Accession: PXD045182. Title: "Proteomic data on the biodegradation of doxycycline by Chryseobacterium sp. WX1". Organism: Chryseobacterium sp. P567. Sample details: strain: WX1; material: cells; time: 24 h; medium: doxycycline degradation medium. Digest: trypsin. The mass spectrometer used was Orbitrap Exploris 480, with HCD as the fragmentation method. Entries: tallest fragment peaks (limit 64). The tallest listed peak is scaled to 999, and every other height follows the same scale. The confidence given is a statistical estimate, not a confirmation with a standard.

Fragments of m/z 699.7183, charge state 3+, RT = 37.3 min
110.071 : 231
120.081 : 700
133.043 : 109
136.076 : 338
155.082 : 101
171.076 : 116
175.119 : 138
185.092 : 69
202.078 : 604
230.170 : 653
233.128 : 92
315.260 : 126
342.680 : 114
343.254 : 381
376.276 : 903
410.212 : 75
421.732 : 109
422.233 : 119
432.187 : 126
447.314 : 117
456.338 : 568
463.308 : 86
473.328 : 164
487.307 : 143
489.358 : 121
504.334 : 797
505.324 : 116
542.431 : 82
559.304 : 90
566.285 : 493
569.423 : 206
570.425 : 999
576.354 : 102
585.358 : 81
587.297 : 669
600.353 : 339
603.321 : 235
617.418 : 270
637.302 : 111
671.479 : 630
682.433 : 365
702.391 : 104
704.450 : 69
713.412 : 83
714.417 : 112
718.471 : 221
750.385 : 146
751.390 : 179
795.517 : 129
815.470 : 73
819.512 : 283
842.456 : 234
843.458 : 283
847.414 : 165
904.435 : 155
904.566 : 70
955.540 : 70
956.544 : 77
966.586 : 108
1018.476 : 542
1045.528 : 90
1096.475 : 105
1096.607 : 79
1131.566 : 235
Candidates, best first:
#1 [TMT6plex]-DNQPYGNLFTTIQK[TMT6plex]	secure
Calculated monoisotopic mass: 2096.1308 Da
Mass error: +1.1 ppm
Share of listed intensity explained: 41%
Peptide ends: one end was not made by the enzyme
Order not fixed by the main ion series: D1-Q3, P4-Y5
What each peak is: immonium F at 120.081, immonium Y at 136.076, intact tag at 230.170, y1 at 376.276, internal-PYGN at 432.187, y2-NH3 at 487.307, y2 at 504.334, a3 at 559.304, b3 at 587.297, y3 at 617.418, y4 at 718.471, y5 at 819.512, b5 at 847.414, b6 at 904.435, y6 at 966.586, b7 at 1018.476, b8 at 1131.566